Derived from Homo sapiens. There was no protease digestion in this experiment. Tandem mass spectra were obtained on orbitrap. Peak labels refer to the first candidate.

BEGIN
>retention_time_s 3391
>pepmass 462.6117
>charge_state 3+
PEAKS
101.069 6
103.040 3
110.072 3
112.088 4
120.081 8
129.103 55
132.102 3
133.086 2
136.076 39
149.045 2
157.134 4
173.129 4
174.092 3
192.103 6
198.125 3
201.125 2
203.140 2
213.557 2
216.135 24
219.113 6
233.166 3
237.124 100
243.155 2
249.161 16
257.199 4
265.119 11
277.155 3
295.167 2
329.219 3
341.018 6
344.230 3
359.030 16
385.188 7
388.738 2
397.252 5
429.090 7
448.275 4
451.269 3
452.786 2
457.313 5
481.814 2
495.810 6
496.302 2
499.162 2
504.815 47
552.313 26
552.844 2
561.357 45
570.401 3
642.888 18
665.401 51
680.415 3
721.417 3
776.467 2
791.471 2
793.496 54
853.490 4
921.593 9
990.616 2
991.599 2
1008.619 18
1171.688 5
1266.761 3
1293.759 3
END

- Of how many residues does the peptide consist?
  It contains 11 residues.

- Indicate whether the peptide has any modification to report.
  No modification to report.

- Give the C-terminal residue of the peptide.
  Leucine or isoleucine, written L/I.

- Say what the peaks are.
  112.088,imm R-NH3
132.102,y1
136.076,imm Y
173.129,internal IS-CO
198.125,internal SK-H2O
201.125,internal IS
216.135,internal SK
237.124,a2
257.199,internal KK
265.119,b2
277.155,y2-H2O
295.167,y2
329.219,internal ISK
344.230,internal SKK
388.738,y6-NH3 2+
397.252,y6 2+
451.269,y3
452.786,y7-NH3 2+
457.313,internal ISKK
495.810,y8-H2O 2+
496.302,y8-NH3 2+
504.815,y8 2+
552.313,y4
552.844,y9-NH3 2+
561.357,y9 2+
642.888,y10 2+
665.401,y5
721.417,b6
776.467,y6-NH3
793.496,y6
921.593,y7
990.616,y8-H2O
991.599,y8-NH3
1008.619,y8
1266.761,y10-H2O

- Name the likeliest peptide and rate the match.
  TYISKKLTRYL
Est. probability: 0.99

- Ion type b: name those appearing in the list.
  b2 and b6.

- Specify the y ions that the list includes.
  y1, y2, y3, y4, y5, y6, y7, y8, y9 and y10.

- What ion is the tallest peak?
  Ion a2 is the peak at m/z 237.124: the first 2 residues (TY), charge 1+, minus CO.